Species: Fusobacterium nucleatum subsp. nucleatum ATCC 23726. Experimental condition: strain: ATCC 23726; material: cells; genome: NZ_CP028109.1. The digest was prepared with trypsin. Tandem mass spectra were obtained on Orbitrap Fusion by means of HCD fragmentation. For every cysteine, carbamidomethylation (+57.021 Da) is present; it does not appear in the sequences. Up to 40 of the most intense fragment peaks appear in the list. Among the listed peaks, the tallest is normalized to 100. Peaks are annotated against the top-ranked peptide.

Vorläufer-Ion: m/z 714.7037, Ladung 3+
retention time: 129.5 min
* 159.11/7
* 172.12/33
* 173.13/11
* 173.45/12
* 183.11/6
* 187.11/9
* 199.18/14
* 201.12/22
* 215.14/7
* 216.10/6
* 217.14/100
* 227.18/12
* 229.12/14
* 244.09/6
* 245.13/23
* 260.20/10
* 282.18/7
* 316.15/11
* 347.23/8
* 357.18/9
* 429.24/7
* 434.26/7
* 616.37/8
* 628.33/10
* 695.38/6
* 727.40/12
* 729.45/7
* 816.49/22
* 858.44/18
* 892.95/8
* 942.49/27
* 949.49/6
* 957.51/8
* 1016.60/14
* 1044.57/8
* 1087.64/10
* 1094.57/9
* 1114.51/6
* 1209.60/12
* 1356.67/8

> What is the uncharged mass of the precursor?
A neutral mass of 2141.089 Da follows from (m/z − 1.00728) × 3.

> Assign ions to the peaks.
y2	260.20
y3	347.23
y4	434.26
y6	695.38
y7	858.44
y8	957.51
y9	1094.57
y10	1209.60
y11	1356.67
y15++	892.95
y16++	949.49
b2	245.13
a2	217.14
int SV-CO	159.11
int LS-CO	173.13
int LS-H2O	183.11
int SV	187.11
int IL-CO	199.18
int LS	201.12
int IL	227.18
int VE	229.12
int SVE	316.15
int LSVE	429.24

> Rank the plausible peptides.
MILSVELFDHVYNFSSLK (high, 99%)
Likely interfering peptide: KAGIEEVSQLASLSLNELLK, 3+, precursor 714.74. Ions: y5 616.37, b6 628.33, b7 727.40, y6 729.45, y7 816.49, b9 942.49, y9 1016.60, y10 1087.64